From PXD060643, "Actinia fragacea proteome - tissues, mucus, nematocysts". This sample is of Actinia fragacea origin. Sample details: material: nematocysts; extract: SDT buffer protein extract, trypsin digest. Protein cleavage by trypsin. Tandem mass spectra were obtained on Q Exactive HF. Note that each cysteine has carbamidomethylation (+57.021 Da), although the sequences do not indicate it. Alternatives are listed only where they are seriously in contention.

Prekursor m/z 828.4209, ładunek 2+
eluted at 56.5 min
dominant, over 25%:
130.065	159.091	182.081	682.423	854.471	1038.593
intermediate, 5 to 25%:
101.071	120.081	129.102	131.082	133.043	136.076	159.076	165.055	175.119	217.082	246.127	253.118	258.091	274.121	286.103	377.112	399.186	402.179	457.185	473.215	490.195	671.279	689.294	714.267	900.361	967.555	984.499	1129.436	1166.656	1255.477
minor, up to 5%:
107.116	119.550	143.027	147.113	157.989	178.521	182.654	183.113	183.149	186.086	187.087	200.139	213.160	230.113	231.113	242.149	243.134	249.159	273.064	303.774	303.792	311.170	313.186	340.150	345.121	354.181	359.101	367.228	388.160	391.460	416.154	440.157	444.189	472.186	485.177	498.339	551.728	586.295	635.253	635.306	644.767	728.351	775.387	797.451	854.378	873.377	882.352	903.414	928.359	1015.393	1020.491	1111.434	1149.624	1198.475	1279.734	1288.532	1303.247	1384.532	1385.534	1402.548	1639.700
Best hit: SECLQAIGDPSPLIR
Certainty: 90%
Could also be: none
Mods: only the fixed ones
Formula: C70H118N20O24S
Calculated mass: 1654.8349 Da
Cleavages seen: 10 of 14
From protein: Transportin-1-like (LOC116300679, A0A6P8IFD4)
Protein positions: 91-105
Marked peaks:
- Imm-Q, 101.071
- Imm-C(cam), 133.043
- y1, 175.119
- b2, 217.082
- int(AIG), 242.149
- int(LQA), 313.186
- b3-H2O, 359.101
- b3, 377.112
- int(CLQ), 402.179
- b4-H2O, 472.186
- int(CLQA), 473.215
- b4, 490.195
- y4, 498.339
- b6-H2O, 671.279
- y6, 682.423
- b6, 689.294
- y7, 797.451
- y8, 854.471
- y9, 967.555
- y10, 1038.593
- y11-NH3, 1149.624
- y11, 1166.656
- y12, 1279.734